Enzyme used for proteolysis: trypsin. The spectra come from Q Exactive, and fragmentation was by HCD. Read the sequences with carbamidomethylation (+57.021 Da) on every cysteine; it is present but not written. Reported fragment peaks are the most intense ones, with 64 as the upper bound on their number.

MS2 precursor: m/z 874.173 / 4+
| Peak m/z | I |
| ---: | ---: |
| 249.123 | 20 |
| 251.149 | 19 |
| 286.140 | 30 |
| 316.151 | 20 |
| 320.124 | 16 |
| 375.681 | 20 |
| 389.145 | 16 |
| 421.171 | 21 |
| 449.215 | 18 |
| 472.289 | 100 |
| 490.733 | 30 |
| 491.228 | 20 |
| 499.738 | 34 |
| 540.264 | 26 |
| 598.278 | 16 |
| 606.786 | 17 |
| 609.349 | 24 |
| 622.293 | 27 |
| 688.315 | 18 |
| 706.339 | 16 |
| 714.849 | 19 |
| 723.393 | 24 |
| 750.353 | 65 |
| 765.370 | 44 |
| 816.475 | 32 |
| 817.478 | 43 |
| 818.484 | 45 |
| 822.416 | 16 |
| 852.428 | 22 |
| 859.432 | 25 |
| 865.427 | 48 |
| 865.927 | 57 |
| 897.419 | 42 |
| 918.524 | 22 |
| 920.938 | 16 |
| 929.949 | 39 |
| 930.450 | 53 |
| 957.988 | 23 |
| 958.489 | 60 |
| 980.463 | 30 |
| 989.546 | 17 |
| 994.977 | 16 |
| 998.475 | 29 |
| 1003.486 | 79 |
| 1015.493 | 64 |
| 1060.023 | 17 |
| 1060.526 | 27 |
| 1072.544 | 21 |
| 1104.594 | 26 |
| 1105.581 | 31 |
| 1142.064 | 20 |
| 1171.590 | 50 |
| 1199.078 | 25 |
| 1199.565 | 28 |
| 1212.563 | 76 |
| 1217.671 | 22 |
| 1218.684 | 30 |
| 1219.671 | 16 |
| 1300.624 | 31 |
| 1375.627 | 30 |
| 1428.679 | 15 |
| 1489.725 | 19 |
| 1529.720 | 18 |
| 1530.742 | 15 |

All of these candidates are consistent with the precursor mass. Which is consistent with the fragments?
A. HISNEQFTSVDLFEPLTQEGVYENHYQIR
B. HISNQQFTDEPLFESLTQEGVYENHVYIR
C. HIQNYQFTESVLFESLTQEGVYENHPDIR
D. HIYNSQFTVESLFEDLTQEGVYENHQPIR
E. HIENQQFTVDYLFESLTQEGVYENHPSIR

It is E, HIENQQFTVDYLFESLTQEGVYENHPSIR. Ion matches (b and y): 1 for A, 1 for B, 2 for C, 1 for D and 28 for E.

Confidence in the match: high
Marked peaks: 249.123 (int(FT)), 251.149 (b2), 286.140 (int(EGV)), 316.151 (int(TVD)), 375.681 (b6++), 449.215 (b7++), 472.289 (y4), 490.733 (b8-H2O++), 491.228 (b8-NH3++), 499.738 (b8++), 540.264 (b9-H2O++), 598.278 (b10-NH3++), 606.786 (b10++), 609.349 (y5), 622.293 (b5), 688.315 (b11++), 706.339 (y12-NH3++), 714.849 (y12++), 723.393 (y6), 750.353 (b6), 765.370 (y13++), 852.428 (y7), 865.427 (y15++), 865.927 (y15++ isotope), 897.419 (b7), 920.938 (y16-H2O++), 929.949 (y16++), 930.450 (y16++ isotope), 980.463 (b8-H2O), 994.977 (y17-NH3++), 998.475 (b8), 1003.486 (y17++), 1015.493 (y8), 1060.023 (y18++), 1060.526 (y18++ isotope), 1171.590 (y10), 1199.078 (y20++), 1212.563 (b10), 1300.624 (y11), 1375.627 (b11), 1428.679 (y12), 1529.720 (y13)